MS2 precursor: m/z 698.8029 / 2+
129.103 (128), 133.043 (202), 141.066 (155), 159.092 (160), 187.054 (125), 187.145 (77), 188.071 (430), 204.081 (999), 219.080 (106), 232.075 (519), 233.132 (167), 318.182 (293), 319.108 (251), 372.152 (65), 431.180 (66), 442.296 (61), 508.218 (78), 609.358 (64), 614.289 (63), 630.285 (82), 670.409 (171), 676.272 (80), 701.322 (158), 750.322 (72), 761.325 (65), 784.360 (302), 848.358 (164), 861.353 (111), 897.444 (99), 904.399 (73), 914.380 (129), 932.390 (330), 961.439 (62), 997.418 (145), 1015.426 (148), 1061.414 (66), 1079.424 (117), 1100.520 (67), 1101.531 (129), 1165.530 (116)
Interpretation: C(+57.02)ASGGKDGQAM(+15.99)LW (confidence 99%)
Chemical formula: C57H89N17O20S2
Matched intensity: 59%
Backbone bonds with an ion: 6 of 12
Protein match: Small ribosomal subunit protein RACK1 (rack-1, Q21215)
Position in protein: 213-225
Species: Caenorhabditis elegans
Fragment matches: a2 (204.081); b2 (232.075); b10 (932.390); y2 (318.182); b3 (319.108); a1 (133.043); imm(W) (159.092); b11-CH4SO (1015.426); y11-CH4SO (1101.531); b10-H2O (914.380); b11 (1079.424); y11 (1165.530); b9 (861.353); internal AM(+15.99) (219.080); b7 (676.272); a10 (904.399); b9^2 (431.180); b11-H2O (1061.414); internal DGQA (372.152)

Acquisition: Sample source (organism): Caenorhabditis elegans. Meiotic nuclei isolated from young adults; anti-HA immunoprecipitation of SYP-4::HA, SDS-PAGE, in-gel trypsin or chymotrypsin digestion; nanoLC C18 (HSS T3) coupled to Orbitrap Fusion Lumos, positive mode, data-dependent MS/MS; Mascot search with phospho (STY). Conditions of this sample: strain: syp-4::ha(ie29); gfp::cosa-1(meIs8); genotype: HA-tagged SYP-4, GFP-tagged COSA-1; material: meiotic nuclei from germline; time: young adult (48 hours after L1); medium: peptone-enriched nematode growth medium with E. coli OP50; treatment: bait: anti-HA antibody (SYP-4::HA); extract: anti-HA immunoprecipitation, in-gel digestion. Enzymatic digestion was performed using chymotrypsin.